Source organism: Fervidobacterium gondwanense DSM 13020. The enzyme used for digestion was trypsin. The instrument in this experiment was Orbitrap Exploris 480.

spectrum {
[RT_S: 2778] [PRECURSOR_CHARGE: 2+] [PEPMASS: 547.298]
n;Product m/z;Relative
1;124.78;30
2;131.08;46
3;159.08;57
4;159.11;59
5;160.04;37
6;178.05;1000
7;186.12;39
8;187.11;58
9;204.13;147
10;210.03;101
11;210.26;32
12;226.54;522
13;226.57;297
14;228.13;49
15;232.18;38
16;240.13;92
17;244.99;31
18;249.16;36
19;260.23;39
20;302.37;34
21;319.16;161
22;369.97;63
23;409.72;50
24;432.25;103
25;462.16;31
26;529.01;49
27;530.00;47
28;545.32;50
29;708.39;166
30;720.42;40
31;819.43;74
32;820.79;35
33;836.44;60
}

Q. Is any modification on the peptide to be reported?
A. The answer is no.

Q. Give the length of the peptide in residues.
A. 10 residues.

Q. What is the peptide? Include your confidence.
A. ASVQYIIDGK - almost certain

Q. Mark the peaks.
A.
m/z 204.13: y2
m/z 319.16: y3
m/z 432.25: y4
m/z 545.32: y5
m/z 708.39: y6
m/z 836.44: y7
m/z 159.08: b2
m/z 186.12: y2-H2O
m/z 187.11: y2-NH3
m/z 819.43: y7-NH3
m/z 409.72: y7-H2O(2+)
m/z 240.13: b3-H2O
m/z 131.08: a2